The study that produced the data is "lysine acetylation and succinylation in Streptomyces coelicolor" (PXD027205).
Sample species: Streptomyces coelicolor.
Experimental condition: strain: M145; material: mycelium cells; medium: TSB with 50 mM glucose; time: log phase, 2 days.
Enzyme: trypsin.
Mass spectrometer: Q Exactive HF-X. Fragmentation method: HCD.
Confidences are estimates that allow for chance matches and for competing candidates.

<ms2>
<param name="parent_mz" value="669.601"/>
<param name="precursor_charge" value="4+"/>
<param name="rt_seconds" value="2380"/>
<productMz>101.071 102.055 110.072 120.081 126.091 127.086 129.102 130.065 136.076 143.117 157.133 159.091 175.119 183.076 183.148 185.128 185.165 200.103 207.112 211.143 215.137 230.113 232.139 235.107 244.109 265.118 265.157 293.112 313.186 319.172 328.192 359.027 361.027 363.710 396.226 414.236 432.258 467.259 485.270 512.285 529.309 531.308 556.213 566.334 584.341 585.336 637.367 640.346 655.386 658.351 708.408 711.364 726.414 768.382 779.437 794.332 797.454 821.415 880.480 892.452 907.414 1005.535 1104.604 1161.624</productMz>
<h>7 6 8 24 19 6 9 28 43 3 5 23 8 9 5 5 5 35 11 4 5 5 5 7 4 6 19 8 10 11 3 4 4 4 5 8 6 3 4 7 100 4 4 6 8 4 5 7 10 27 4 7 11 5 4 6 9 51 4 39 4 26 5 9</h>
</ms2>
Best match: AQLTK[Acetyl]AAATTQGSGWGVLAYEPLSGR [secure, 99%]
Backbone bonds with an ion: 18 of 25
Order taken from the database: A1-Q2, T9-W15
Fragment ions: {"y5": 529.309, "y7": 821.415, "immonium Y": 136.076, "y8": 892.452, "b2": 200.103, "y6": 658.351, "y9": 1005.535, "immonium W": 159.091, "immonium K(ac)-NH3": 126.091, "y5^2": 265.157, "y3": 319.172, "b7": 726.414, "internal AY-CO": 207.112, "b3": 313.186, "b8": 797.454, "y11": 1161.624, "b2-NH3": 183.076, "y1": 175.119, "b4": 414.236, "internal YE": 293.112, "b5": 584.341, "y5-NH3": 512.285, "immonium Q": 101.071, "y6-H2O": 640.346, "internal AY": 235.107, "immonium E": 102.055, "internal YE-CO": 265.118, "b5-H2O": 566.334, "y4": 432.258, "internal PL-CO": 183.148, "internal TQ": 230.113, "b6-H2O": 637.367, "y2": 232.139, "internal LA-CO": 157.133, "internal LA": 185.128, "y10": 1104.604, "internal LT": 215.137, "b4-H2O": 396.226, "b8-H2O": 779.437, "internal GW": 244.109, "b7-H2O": 708.408, "internal PL": 211.143, "b9-H2O": 880.480, "b7^2": 363.710, "immonium K(ac)": 143.117, "b6^2": 328.192}